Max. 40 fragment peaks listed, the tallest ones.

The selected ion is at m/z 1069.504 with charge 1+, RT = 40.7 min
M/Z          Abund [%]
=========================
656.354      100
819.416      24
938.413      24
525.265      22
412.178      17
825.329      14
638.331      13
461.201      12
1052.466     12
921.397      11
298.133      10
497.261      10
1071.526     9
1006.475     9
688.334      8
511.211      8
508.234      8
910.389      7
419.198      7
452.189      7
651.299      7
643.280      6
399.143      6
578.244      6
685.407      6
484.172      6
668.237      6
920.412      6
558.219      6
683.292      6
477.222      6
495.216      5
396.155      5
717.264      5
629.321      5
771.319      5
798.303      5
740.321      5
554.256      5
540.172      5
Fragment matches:
656.35 y6
819.42 y7 +Y
511.21 b4
825.33 b7 +AEN
938.41 b8 +L
920.41 b8-H2O
921.40 b8-NH3
298.13 int PAE
412.18 int PAEN
461.20 int YPAE
495.22 int YYPA
525.27 int PAENL
Peptide: SYYPAENLI [99%]
Modifications: none
Chemical formula: C50H72N10O16
Calculated mass: 1068.5128 Da
Matched intensity: 57%
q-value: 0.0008
From protein: PHD finger protein 10 (PHF10, Q8WUB8)
Protein's organism: Homo sapiens
Measured neutral mass: 1068.497 Da
Order taken from the database: S1-Y2, A5-N7

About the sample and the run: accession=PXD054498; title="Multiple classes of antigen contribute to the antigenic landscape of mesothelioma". Sample source (organism): Homo sapiens. Conditions of this sample: material: pleural effusion cells; clinical group: epithelioid malignant pleural mesothelioma; extract: HLA class I peptides (W6/32 immunoprecipitation). The peptides went into the measurement without being digested by a protease. Spectra from Bruker Daltonics timsTOF series.